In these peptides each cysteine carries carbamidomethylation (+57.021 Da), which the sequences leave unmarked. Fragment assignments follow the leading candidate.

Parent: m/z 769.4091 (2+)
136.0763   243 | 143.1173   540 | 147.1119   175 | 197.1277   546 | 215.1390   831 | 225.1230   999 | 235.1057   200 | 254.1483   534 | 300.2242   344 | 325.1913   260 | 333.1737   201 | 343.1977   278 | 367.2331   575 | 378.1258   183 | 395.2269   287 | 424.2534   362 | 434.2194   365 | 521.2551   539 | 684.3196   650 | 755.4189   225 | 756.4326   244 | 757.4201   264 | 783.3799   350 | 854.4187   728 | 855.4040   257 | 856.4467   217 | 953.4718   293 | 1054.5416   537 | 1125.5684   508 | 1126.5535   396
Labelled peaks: 136.0763 = imm(Y), 147.1119 = y1, 215.1390 = a2, 225.1230 = b2-H2O, 333.1737 = y3, 343.1977 = int GIAT, 395.2269 = b4-H2O, 434.2194 = y4, 521.2551 = y5, 684.3196 = y6, 755.4189 = b8, 783.3799 = y7, 854.4187 = y8, 953.4718 = y9, 1054.5416 = y10, 1125.5684 = y11
Sequences that fit:
1. ELGIATVAVYSTADK: almost certain
Modifications: none
Molecular formula: C68H112N16O24
Theoretical neutral mass: 1536.8035 Da
Precursor mass error: +0.1 ppm
Intensity explained: 59%
Bonds covered: 10 of 14
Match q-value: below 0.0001
Protein match: Biotin carboxylase (accC, A0A0H2ZNI3)
Position in protein: 23-37
Species: Streptococcus pneumoniae
Precursor neutral mass: 1536.804 Da
Order not shown by the fragments: E1-I4, A13-D14

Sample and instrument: Organisms in this study: Streptococcus pneumoniae TIGR4 and Streptococcus pneumoniae D39. Sample conditions: strain: TIGR4; genotype: wild type; material: cell lysate; extract: size-exclusion fractions 4-5, >10 kDa, SDS-PAGE band. Proteins were proteolysed with trypsin. The mass spectrometer was Q Exactive HF.